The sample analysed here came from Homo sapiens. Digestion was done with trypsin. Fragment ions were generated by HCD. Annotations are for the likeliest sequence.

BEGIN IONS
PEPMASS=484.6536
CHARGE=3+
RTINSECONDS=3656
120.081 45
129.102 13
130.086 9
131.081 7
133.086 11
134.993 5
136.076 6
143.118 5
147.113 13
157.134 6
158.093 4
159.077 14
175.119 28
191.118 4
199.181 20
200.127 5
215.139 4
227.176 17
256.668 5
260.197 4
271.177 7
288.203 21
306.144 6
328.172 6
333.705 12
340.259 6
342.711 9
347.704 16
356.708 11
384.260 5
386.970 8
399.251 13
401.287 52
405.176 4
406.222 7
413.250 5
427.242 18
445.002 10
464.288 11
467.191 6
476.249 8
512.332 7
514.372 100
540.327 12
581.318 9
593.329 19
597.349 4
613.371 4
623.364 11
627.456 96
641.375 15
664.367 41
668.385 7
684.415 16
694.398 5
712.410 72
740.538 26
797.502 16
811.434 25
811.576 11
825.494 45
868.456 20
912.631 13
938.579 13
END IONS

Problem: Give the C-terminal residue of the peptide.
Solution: Arginine (R)

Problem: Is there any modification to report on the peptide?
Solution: No, none to report.

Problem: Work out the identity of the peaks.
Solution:
158.093: y1-NH3
175.119: y1
199.181: int(IL-CO)
215.139: int(LT)
227.176: int(IL)
271.177: y2-NH3
288.203: y2
328.172: b3
340.259: int(ILL)
347.704: b7-H2O²⁺
356.708: b7²⁺
384.260: y3-NH3
401.287: y3
413.250: b8²⁺
427.242: b4
512.332: a5
514.372: y4
540.327: b5
623.364: b6-H2O
627.456: y5
641.375: b6
684.415: a7
694.398: b7-H2O
712.410: b7
740.538: y6
797.502: a8
811.576: y7
825.494: b8
912.631: y8
938.579: b9

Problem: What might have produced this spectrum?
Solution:
  GRNVLTAILLLLR (high)